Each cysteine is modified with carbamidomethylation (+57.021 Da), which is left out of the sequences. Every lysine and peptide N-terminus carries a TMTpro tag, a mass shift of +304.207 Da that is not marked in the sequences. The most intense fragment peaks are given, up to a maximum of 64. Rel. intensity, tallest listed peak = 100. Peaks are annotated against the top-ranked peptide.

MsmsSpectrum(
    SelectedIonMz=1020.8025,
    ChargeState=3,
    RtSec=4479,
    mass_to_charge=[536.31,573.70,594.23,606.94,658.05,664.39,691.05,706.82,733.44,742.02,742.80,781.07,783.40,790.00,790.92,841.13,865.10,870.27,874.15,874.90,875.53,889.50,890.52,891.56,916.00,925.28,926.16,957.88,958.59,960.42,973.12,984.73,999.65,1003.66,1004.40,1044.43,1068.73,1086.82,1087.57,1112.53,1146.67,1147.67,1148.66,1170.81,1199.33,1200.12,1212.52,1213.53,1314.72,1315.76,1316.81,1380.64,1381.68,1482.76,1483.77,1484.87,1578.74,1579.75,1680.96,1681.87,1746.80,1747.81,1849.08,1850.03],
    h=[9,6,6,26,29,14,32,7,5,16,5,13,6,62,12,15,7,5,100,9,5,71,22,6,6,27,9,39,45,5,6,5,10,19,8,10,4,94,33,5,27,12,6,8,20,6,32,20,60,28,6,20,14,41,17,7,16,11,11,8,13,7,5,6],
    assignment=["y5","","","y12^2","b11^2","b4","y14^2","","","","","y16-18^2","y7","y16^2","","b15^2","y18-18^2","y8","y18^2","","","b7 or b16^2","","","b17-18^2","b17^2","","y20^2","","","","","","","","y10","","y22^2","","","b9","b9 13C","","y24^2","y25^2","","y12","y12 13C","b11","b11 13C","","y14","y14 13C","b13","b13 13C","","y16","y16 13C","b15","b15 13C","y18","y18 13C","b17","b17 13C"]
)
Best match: GSSQGPAPCPAPAPTPAPASSSSCCGSGR (90%)
PTMs: only the fixed ones | Explained intensity: 78% | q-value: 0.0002 | Source protein: Cysteine-rich C-terminal protein 1 (CRCT1, Q9UGL9) | Protein positions: 16-44 | Stretches of unproven order: G1-Q4, P6-A7, P8-C9, P10-A11, P12-A13, P14-T15, P16-A17, P18-A19, S23-C24, C25-R29

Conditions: The sample was prepared from Homo sapiens. Experimental condition: strain: HEK293A; material: cells; extract: streptavidin pulldown of biotinylated proteins; multiplexed conditions: Galphaq(Q209L)-TurboID, Galphaq(wild type)-TurboID, TurboID-CaaX control. Proteins were digested with trypsin. The instrument in this experiment was Orbitrap Fusion; ions were fragmented by CID. MS2 resolution: low (0.5 m/z tolerance).